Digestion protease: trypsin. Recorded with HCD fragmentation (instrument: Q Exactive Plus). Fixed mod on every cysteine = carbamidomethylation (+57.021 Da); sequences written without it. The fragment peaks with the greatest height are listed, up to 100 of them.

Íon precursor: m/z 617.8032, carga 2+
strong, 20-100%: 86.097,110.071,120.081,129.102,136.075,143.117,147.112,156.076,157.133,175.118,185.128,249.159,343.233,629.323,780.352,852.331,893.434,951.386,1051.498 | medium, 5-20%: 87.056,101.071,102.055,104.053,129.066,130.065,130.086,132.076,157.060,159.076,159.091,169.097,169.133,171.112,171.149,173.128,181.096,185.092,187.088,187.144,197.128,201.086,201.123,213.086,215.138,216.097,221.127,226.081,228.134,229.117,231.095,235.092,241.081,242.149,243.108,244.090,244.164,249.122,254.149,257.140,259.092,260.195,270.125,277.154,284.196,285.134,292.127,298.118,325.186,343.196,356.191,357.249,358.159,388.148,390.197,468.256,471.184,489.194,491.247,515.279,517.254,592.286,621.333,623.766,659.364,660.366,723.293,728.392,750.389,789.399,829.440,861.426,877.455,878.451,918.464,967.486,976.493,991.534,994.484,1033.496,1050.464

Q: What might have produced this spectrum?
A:
1) EEFTVNGDPVK, probability 90%
2) LAVVEMQCER, probability 5%

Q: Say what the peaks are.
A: 147.112 -> y_1 | 343.233 -> y_3 | 515.279 -> y_5 | 629.323 -> y_6 | 728.392 -> y_7 | 829.440 -> y_8 | 259.092 -> b_2 | 129.102 -> y_1-18 | 130.086 -> y_1-17 | 241.081 -> b_2-18 | 388.148 -> b_3-18 | 489.194 -> b_4-18 | 102.055 -> a_1 | 231.095 -> a_2 | 87.056 -> imm. N | 120.081 -> imm. F
Likely co-fragmented peptide: ALGTLGMTTNEK (2+, m/z 618.32): 185.128 -> b_2 | 242.149 -> b_3 | 343.196 -> b_4 | 390.197 -> y_3 | 491.247 -> y_4 | 780.352 -> y_7 | 893.434 -> y_8 | 994.484 -> y_9